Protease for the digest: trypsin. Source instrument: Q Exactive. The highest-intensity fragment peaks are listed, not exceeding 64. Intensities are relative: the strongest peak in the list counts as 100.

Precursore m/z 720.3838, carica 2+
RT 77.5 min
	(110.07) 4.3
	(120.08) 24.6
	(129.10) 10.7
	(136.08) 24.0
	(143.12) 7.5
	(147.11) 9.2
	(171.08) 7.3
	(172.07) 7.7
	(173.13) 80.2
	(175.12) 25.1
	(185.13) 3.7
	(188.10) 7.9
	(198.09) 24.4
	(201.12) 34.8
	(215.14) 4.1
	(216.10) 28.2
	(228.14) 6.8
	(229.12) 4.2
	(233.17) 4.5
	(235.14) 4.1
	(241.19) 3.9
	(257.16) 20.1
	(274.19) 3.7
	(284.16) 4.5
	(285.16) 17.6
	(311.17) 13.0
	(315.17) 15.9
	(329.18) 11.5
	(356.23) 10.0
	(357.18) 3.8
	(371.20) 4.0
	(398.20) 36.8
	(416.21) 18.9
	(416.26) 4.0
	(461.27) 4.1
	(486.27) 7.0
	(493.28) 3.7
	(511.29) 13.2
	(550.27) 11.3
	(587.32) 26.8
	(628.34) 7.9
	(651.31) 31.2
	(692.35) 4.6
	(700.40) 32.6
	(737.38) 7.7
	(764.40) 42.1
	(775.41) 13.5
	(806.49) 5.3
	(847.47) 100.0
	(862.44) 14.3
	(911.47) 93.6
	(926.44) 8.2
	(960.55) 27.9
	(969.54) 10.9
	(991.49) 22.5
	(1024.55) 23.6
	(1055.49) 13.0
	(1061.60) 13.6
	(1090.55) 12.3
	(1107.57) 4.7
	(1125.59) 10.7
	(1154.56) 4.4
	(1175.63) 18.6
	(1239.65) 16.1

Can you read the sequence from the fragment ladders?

Neutral mass 1438.753 Da (precursor m/z 720.3838, 2+).

y series, read from the C-terminus, starting from water plus a proton (19.018):
y1 175.12: +156.10 = R
y2 274.19: +99.07 = V
y4 550.27: +276.08 = a gap, perhaps E + M(+15.99)
y5 651.31: +101.04 = T
y6 764.40: +113.09 = L/I
y7 911.47: +147.07 = F
y8 1024.55: +113.08 = L/I
y9 1125.59: +101.04 = T
Gap from the last y ion to MH+: 314.17 = a gap, perhaps K + W

b series, N-terminal residue first, counted from a proton (1.007):
b2 201.12: +200.11 = a gap, perhaps L/I + S, or T + V
b3 315.17: +114.05 = N

What the steps support is <200.11>NTLFLT<276.08>VR; they leave the rest open. Each L may be isoleucine.

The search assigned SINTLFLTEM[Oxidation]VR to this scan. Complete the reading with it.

SI accounts for the 200.11 gap (calc. 200.116).
EM[Oxidation] accounts for the 276.08 gap (calc. 276.078).
The peptide's calculated mass is 1438.749 Da.

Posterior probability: 0.99
Fragment matches:
  120.08 F immonium
  173.13 a2
  175.12 y1
  188.10 internal NT-CO
  198.09 internal NT-H2O
  201.12 b2
  215.14 internal TL
  216.10 internal NT
  228.14 internal IN
  257.16 y2-NH3
  274.19 y2
  311.17 internal INT-H2O
  315.17 b3
  329.18 internal INT
  398.20 b4-H2O
  486.27 y4-CH4SO
  511.29 b5-H2O
  550.27 y4
  587.32 y5-CH4SO
  651.31 y5
  700.40 y6-CH4SO
  764.40 y6
  847.47 y7-CH4SO
  911.47 y7
  960.55 y8-CH4SO
  1024.55 y8
  1061.60 y9-CH4SO
  1125.59 y9